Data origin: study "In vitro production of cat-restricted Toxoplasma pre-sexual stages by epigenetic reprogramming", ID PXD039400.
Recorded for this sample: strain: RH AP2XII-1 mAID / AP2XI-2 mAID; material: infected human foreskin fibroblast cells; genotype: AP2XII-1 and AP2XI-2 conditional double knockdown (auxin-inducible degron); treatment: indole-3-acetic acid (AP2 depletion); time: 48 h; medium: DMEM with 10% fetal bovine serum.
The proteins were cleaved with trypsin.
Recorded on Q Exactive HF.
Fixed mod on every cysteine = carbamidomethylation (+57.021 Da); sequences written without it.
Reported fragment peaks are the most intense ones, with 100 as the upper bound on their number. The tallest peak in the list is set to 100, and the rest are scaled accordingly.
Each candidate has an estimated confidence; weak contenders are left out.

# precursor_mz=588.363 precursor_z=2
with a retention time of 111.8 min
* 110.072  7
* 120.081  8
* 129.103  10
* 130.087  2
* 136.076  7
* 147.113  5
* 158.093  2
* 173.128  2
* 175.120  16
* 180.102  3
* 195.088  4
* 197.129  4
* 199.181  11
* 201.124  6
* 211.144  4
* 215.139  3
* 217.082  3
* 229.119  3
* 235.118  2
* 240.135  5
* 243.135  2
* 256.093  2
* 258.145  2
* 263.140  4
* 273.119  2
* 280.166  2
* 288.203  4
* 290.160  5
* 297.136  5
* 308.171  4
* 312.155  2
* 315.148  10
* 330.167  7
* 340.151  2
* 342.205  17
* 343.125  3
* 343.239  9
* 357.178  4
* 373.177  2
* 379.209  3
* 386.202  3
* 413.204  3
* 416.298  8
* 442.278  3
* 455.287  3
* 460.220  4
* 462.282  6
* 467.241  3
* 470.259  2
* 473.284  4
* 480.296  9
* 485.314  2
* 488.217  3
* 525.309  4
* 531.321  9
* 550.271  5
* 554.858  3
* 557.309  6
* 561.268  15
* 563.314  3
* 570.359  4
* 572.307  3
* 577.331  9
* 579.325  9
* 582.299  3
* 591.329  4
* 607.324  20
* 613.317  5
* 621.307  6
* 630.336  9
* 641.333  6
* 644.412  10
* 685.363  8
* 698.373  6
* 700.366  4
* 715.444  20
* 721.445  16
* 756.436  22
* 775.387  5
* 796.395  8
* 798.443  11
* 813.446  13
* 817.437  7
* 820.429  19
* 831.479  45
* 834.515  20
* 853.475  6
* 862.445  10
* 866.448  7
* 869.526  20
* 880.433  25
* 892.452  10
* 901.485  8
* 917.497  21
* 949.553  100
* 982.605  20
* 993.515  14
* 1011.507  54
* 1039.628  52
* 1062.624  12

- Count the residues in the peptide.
  The peptide has 10 residues.

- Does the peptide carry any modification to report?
  None to report.

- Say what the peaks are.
  m/z 147.11: y1 +K
m/z 343.24: y3 +PV
m/z 480.30: y4 +H
m/z 721.45: y6 +LQ
m/z 834.52: y7 +L
m/z 949.55: y8 +D
m/z 1062.62: y9 +L
m/z 342.21: b3 +LLD
m/z 455.29: b4 +L
m/z 129.10: y1-H2O
m/z 130.09: y1-NH3
m/z 462.28: y4-H2O
m/z 591.33: y5-NH3
m/z 199.18: a2
m/z 379.21: LQH internal
m/z 110.07: Imm-H

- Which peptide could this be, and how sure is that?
  LLDLLQHPVK
Reliability: very high, 99%
Could also be: none found
Likely also present: HGLLNLSPIGR (2+), giving y1 175.12, b2 195.09, b3 308.17, y4 442.28, y7 756.44, y8 869.53, y9 982.61, y10 1039.63